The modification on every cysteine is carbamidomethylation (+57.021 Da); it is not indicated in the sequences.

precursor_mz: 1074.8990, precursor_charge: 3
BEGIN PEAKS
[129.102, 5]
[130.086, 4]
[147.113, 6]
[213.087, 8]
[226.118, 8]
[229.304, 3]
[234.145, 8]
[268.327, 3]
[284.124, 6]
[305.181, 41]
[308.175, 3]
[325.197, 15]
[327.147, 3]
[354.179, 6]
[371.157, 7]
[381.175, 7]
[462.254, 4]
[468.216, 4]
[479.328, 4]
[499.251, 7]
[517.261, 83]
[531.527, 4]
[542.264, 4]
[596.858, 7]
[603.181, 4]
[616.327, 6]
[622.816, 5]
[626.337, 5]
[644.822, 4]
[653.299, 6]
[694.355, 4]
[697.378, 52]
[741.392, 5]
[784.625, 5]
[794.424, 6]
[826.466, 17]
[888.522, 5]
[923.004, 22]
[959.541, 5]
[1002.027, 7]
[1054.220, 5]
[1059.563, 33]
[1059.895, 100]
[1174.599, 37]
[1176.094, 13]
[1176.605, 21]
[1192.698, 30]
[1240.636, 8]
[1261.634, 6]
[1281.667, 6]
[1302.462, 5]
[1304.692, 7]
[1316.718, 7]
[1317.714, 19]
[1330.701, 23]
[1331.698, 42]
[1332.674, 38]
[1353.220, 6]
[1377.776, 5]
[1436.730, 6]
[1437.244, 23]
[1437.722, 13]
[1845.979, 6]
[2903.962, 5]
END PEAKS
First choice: (ac)-TARPFGAPPPADSAPQQNGQPLRPLVPDASK - 90%
Monoisotopic mass: 3221.6582 Da | Backbone bonds with an ion: 13 of 30 | Protein match: PDZ and LIM domain protein 7 (PDLIM7, Q9NR12) | Residues: 115-145 | Precursor neutral mass: 3221.675 Da | Residues whose order the peaks leave open: T1-F5, G6-A7, P8-A11, S13-A14, P15-N18, G19-Q20, P21-R23, P24-L25, P27-D28
Annotation:
  129.102 y1-H2O
  130.086 y1-NH3
  147.113 y1
  226.118 b4-NH3++
  234.145 y2
  284.124 internal PAD
  305.181 y3
  325.197 internal ARP
  354.179 b3-NH3
  371.157 internal PADS
  381.175 internal PPAD
  468.216 internal PQQN
  499.251 y5-H2O
  517.261 y5
  596.858 y11++
  616.327 y6
  653.299 internal PQQNGQ
  826.466 y8
  923.004 y17++
  1002.027 y19++
  1059.563 y20++
  1192.698 y11
  1240.636 y24++
  1304.692 y26++
  1377.776 y13

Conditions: Origin (species): Homo sapiens. Enzyme: trypsin. The spectra were recorded with HCD fragmentation.